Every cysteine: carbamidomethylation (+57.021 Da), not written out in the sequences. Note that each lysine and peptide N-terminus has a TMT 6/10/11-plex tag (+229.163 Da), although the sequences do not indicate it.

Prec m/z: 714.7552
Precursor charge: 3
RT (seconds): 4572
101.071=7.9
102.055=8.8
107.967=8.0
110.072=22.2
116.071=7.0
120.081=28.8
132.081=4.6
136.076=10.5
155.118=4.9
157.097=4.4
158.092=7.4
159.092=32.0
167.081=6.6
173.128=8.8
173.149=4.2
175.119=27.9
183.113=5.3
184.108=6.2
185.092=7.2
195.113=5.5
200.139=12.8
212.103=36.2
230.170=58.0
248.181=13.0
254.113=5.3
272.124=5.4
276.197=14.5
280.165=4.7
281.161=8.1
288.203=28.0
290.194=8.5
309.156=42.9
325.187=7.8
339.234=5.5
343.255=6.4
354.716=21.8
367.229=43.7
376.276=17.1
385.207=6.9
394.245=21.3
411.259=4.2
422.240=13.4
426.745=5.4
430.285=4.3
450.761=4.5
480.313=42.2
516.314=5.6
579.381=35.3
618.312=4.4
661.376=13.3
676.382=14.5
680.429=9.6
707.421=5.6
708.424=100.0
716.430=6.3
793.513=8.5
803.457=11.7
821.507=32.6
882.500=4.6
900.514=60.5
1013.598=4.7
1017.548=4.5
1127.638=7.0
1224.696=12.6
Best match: HLVEIPPNLPSSLVELR
Chance of being right: 99%
PTMs: only the fixed ones
Precursor mass error: +1.2 ppm
Bonds covered: 14 of 16
Protein match: Biglycan (BGN, P21810)
Protein positions: 149-165
Order not fixed by the main ion series: S12-L13, V14-E15
Ions assigned: y1 = 175.119, y2 = 288.203, y4 = 516.314, y6 = 716.430, y7 = 803.457, y8 = 900.514, y8++ = 450.761, y9 = 1013.598, y10 = 1127.638, y11 = 1224.696, y12++ = 661.376, b1 = 367.229, b2 = 480.313, b3 = 579.381, b3++ = 290.194, b4 = 708.424, b4++ = 354.716, b5 = 821.507, b5++ = 411.259, y1-NH3 = 158.092, y8-H2O = 882.500, a1 = 339.234, a4 = 680.429, a5 = 793.513, int PS-CO = 157.097, int PS-H2O = 167.081, int PN-CO = 184.108, int PS = 185.092, int PP = 195.113, int PN = 212.103, int PSS-H2O = 254.113, int PSS = 272.124, int PPN = 309.156, int PNL = 325.187, int LPSS = 385.207, int IPPN = 422.240, immonium E = 102.055, immonium H = 110.072, whole tag = 230.170

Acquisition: Derived from Homo sapiens. Conditions of this sample: run type: fraction series; material: corneal stroma tissue (surgical lenticule); clinical group: myopia; tmt channels: low myopia (3 pools) and high myopia (3 pools); fraction: fraction 11. The digest was prepared with trypsin. Spectra from Q Exactive, fragmentation method HCD.